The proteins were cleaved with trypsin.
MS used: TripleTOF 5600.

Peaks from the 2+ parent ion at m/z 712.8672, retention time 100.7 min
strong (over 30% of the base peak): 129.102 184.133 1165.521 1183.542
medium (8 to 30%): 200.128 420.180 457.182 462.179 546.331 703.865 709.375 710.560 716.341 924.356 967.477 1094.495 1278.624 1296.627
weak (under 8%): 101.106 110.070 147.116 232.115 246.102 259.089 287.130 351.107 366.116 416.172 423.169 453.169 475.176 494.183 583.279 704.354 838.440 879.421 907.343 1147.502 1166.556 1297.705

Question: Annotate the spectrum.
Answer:
| m/z | ion |
|---|---|
| 101.106 | a1 |
| 129.102 | y1-H2O |
| 546.331 | y5 |
| 583.279 | b10++ |
| 703.865 | prec-H2O++ |
| 704.354 | prec-NH3++ |
| 709.375 | y6 |
| 716.341 | b6 |
| 838.440 | y7 |
| 879.421 | b7 |
| 967.477 | y8 |
| 1094.495 | b9 |
| 1165.521 | b10 |
| 1183.542 | y10 |
| 1278.624 | b11 |
| 1296.627 | y11 |

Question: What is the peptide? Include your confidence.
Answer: KISEEEYTNAIK
ID confidence: 0.99

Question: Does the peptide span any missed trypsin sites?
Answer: 1: after K1.

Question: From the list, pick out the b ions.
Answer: b6, b7, b9, b10 and b11.

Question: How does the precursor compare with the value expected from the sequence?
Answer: Compared with the calculated m/z (712.8670), the error amounts to +0.3 ppm.